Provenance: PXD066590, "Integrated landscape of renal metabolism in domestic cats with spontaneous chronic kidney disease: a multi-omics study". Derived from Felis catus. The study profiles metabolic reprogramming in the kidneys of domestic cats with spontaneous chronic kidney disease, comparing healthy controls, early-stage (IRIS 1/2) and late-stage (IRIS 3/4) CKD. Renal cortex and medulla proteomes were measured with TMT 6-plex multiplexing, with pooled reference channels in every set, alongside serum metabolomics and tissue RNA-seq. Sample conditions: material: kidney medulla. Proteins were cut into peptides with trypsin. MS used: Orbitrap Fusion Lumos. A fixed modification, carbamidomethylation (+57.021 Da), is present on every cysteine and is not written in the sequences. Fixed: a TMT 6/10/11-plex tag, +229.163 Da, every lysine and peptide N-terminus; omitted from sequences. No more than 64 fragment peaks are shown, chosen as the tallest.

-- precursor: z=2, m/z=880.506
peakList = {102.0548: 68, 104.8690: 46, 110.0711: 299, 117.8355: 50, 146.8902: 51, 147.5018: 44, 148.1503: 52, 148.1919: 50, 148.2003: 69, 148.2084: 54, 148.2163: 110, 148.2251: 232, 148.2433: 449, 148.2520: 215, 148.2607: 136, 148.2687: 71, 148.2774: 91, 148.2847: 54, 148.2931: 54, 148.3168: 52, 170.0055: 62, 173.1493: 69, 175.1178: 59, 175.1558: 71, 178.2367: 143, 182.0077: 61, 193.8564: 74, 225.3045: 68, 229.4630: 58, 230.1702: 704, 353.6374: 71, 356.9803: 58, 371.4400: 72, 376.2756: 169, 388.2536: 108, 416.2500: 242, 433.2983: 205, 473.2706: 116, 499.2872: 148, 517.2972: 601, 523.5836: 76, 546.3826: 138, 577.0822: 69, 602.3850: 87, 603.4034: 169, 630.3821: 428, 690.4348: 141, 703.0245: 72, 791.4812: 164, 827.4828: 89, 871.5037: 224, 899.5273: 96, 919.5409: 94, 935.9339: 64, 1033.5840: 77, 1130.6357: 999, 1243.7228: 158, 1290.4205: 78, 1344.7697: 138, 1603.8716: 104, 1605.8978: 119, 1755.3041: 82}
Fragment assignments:
230.1702	tag ion
376.2756	y1
388.2536	a1
416.2500	b1
433.2983	y2
499.2872	b2-H2O
517.2972	b2
546.3826	y3
602.3850	a3
603.4034	y4
630.3821	b3
690.4348	y5
791.4812	y6
871.5037	p-H2O 2+
919.5409	y7
1033.5840	y8
1130.6357	y9
1243.7228	y10
1344.7697	y11
Ranked matches: {"WTLPNQTSGLGK": "99%"}
Matched intensity: 55%
Bond coverage: 11 of 11
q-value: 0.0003
Protein's organism: Felis catus
Neutral mass: 1758.997 Da
Order not shown by the fragments: none